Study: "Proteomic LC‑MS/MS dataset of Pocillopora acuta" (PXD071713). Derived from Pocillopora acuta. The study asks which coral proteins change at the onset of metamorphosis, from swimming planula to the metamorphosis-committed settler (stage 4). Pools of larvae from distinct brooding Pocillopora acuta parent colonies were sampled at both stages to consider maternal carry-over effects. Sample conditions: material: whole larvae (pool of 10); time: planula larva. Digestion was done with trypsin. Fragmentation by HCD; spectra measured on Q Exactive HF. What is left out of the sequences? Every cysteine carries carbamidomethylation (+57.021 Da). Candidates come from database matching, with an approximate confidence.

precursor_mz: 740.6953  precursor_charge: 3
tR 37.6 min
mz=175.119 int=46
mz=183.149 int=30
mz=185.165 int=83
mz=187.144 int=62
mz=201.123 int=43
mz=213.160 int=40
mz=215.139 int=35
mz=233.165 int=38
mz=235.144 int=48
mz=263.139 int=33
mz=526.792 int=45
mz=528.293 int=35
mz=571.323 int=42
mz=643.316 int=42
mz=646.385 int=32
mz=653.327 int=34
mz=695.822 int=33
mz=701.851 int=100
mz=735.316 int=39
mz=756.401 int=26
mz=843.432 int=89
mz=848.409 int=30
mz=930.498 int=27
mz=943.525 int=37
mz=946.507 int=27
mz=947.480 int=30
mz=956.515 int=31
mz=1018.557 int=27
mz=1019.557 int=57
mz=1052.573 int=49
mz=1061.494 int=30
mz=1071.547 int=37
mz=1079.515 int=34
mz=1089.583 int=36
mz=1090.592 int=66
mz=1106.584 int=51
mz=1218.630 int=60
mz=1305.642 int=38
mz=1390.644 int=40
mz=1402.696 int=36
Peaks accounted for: 848.409 y7; 1390.644 y12; 695.822 y12++; 213.160 b2 +VI; 1071.547 y9-H2O; 185.165 a2
Best match: VIEEVM[+15.9949]IGEDQLLHFSGCK (toss-up)
Observed mass: 2219.064 Da
Apparently also in the isolation window: VYFDISIDGAPAGR (2+, m/z 740.88): 175.119 y1; 263.139 b2; 528.293 y6; 643.316 y7; 756.401 y8; 843.432 y9; 956.515 y10